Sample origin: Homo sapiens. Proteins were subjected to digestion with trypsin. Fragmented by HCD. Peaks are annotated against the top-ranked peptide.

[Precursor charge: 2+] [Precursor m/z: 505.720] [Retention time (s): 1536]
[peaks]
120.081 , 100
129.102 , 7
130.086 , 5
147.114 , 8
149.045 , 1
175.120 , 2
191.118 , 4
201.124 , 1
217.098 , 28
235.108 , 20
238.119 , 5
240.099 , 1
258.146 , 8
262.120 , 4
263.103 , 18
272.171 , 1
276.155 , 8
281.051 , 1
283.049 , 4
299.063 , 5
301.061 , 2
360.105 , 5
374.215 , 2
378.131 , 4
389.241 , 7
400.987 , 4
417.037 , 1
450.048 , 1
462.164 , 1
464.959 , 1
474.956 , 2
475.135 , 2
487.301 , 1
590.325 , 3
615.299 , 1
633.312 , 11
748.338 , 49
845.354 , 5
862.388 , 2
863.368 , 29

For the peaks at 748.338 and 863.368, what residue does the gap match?
The match is asparagine (N) with deamidation: gap 115.030, residue mass 115.027.

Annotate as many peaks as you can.
120.08 = immonium F, 129.10 = y1-H2O+, 130.09 = y1-NH3+, 147.11 = y1+, 235.11 = a2+, 258.15 = y2-H2O+, 263.10 = b2+, 276.16 = y2+, 360.11 = internal N(deam)DE, 378.13 = b3+, 389.24 = y3+, 475.14 = internal N(deam)DED, 615.30 = y5-H2O+, 633.31 = y5+, 748.34 = y6+, 845.35 = y7-H2O+, 863.37 = y7+

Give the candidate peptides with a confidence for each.
FN(deam)DEDIEK
Probability: 99%

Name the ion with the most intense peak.
At m/z 120.081: immonium F, corresponding to the immonium ion of phenylalanine.